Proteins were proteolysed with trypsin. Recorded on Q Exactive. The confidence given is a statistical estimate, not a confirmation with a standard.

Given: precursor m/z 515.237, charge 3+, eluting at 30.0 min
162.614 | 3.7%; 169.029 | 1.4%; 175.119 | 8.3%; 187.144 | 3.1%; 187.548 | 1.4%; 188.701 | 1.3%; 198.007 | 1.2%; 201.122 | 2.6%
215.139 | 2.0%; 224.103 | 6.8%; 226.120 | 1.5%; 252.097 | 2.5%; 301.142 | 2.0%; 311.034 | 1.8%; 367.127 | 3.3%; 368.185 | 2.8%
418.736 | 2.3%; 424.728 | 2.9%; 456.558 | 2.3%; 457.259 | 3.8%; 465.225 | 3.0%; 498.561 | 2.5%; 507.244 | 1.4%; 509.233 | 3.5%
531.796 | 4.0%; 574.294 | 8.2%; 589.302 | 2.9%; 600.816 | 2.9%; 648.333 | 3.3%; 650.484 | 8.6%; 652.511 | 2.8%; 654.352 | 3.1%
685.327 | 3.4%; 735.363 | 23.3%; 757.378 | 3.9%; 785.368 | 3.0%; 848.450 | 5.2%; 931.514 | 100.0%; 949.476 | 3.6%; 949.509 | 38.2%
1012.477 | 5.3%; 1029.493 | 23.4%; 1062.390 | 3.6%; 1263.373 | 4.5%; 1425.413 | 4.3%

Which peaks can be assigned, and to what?
175.119 -> y(1) +R; 648.333 -> y(5); 735.363 -> y(6) +S; 368.185 -> y(6) 2+; 848.450 -> y(7) +L; 424.728 -> y(7) 2+; 949.509 -> y(8) +T; 531.796 -> y(9) 2+ +I; 589.302 -> y(10) 2+ +D; 509.233 -> precursor-H2O 3+

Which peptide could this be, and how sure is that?
QS(ph)ADITLSSEKER - very high, 99%